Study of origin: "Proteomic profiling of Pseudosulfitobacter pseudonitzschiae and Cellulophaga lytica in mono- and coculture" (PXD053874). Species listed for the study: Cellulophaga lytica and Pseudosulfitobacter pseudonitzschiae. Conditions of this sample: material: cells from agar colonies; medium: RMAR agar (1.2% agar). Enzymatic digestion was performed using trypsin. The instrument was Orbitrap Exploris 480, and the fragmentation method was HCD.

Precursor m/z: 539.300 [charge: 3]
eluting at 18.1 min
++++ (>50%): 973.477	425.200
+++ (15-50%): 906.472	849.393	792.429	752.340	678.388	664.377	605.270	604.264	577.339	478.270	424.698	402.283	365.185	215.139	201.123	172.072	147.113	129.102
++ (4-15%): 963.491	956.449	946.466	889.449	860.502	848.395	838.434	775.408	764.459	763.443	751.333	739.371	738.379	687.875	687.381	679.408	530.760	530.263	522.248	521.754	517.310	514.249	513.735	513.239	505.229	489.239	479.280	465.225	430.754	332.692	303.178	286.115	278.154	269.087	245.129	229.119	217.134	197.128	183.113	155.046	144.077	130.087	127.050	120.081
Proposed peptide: EIAEKNAPVFDVRK, confident
Formula: C72H118N20O22
Calculated monoisotopic mass: 1614.8730 Da
Backbone bonds with an ion: 7 of 13
From protein: Beta-lactamase domain protein (Celly_2208, F0RFQ4)
Species: Cellulophaga lytica
Observed mass: 1614.878 Da
Order not fixed by the main ion series: E1-I2, A3-A7, V12-R13
Peak labels: 147.113 = y1, 402.283 = y3, 517.310 = y4, 664.377 = y5, 332.692 = y5^2, 763.443 = y6, 860.502 = y7, 430.754 = y7^2, 687.381 = y12^2, 129.102 = y1-18, 130.087 = y1-17, 425.200 = b4-18, 738.379 = b7-18, 215.139 = a2, 120.081 = imm. F
Looks chimeric with: NGNNTVLSMK, 2+, precursor 539.27. Ions: 172.072 = b2, 278.154 = y2, 286.115 = b3, 365.185 = y3, 478.270 = y4, 577.339 = y5, 678.388 = y6, 792.429 = y7, 906.472 = y8, 963.491 = y9